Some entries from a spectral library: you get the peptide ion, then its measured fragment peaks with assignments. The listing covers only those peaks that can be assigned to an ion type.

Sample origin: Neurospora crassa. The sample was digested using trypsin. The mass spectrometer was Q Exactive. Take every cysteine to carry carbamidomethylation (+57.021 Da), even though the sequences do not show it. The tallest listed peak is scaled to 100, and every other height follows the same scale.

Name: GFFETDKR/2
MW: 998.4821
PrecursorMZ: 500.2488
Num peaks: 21
102.055 3 E immonium
112.087 3 R-NH3 immonium
120.081 100 F immonium
158.092 3 y1-NH3+
175.119 34 y1+
177.102 53 a2+
205.097 11 b2+
244.128 2 internal-DK
249.123 9 internal-FE-CO
277.119 9 internal-FE
286.186 3 y2-NH3+
303.214 61 y2+
315.663 4 y5-H2O++
352.164 3 b3+
398.202 4 y6++
418.239 3 y3+
519.289 17 y4+
630.321 5 y5-H2O+
631.311 2 y5-NH3+
648.330 22 y5+
795.398 23 y6+
Posterior probability: 0.99